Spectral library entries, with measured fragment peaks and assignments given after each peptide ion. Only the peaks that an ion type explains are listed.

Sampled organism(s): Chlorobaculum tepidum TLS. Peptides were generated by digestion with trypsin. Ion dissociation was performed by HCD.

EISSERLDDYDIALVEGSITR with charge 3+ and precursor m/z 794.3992
185.128 118 internal IA
201.123 67 internal IS
215.139 269 a2
229.118 70 internal LD
243.134 84 b2
259.140 72 y2-NH3
276.166 76 y2
279.097 84 internal DY
476.282 87 y4
533.304 566 y5
644.339 74 y6-H2O
662.287 94 b11 2+
662.347 779 y6
761.415 678 y7
874.499 488 y8
912.439 55 b8-H2O
930.454 61 b8
945.536 430 y9
1027.469 142 b9-H2O
1045.481 181 b9
1058.616 59 y10
1070.027 70 y19 2+
1305.560 248 b11-H2O
1323.569 999 b11
1436.658 72 b12
1479.700 74 a13
1507.691 233 b13
Posterior probability: 0.99

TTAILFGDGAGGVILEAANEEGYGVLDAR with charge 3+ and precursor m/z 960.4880
185.092 195 b2-H2O
215.138 164 internal LE-CO
243.134 124 internal LE
246.156 999 y2
256.129 251 b3-H2O
274.140 244 b3
359.230 110 a4
387.223 178 b4
474.265 133 y4
500.308 118 b5
630.357 267 y6
793.421 119 y7
850.439 363 y8
979.479 308 y9
1108.529 140 y10
1160.597 156 b13
1222.576 234 y11
1293.609 146 y12
1294.606 172 y12 iso1
1364.648 161 y13
Posterior probability: 0.99

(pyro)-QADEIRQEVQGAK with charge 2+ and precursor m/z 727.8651
218.149 185 y2
243.133 121 internal EI
245.076 91 internal DE
275.171 459 y3
386.205 212 y4-NH3
427.145 155 b4
502.302 96 y5
514.796 111 y9 2+
663.346 93 y12-H2O 2+
696.332 172 b6
719.353 213 p-NH3 2+
824.391 102 b7
925.437 228 a8
953.431 999 b8
1024.508 192 a9
1052.500 496 b9
1152.566 142 a10
1180.556 347 b10
1237.578 312 b11
1280.624 347 a12
1308.622 256 b12
Posterior probability: 0.99

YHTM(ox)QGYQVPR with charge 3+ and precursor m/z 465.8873
255.145 434 y2-NH3
272.171 614 y2
301.129 311 b2
359.136 84 b6-NH3 2+
367.650 77 b6 2+
371.240 534 y3
402.177 168 b3
481.288 140 y4-H2O
482.272 415 y4-NH3
499.299 999 y4
549.214 166 b4
662.361 393 y5
670.295 108 b6-CH4SO
717.268 123 b6-NH3
719.384 203 y6
734.293 204 b6
Posterior probability: 0.99

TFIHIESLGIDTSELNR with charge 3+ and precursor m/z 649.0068
189.087 144 internal TS
201.123 330 internal SL
215.139 306 internal IE-CO
217.082 118 internal ES
221.128 150 a2
225.123 136 internal IE-H2O
243.134 205 internal IE
251.150 146 internal IH
289.162 126 y2
402.246 293 y3
499.266 274 b4
531.288 272 y4
612.351 260 b5
618.321 526 y5
719.368 539 y6
741.393 194 b6
810.414 160 b7-H2O
816.386 248 y7-H2O
828.424 174 b7
834.395 999 y7
987.476 156 y9-NH3
998.530 621 b9
1004.497 150 y9
Posterior probability: 0.99

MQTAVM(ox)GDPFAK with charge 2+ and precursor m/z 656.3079
201.123 162 y2-NH3
218.150 290 y2
260.106 403 b2
462.271 999 y4
634.322 168 y6
781.355 165 y7
816.426 121 y8-CH4SO
880.417 205 y8
887.463 198 y9-CH4SO
988.508 394 y10-CH4SO
1052.506 337 y10
Posterior probability: 0.99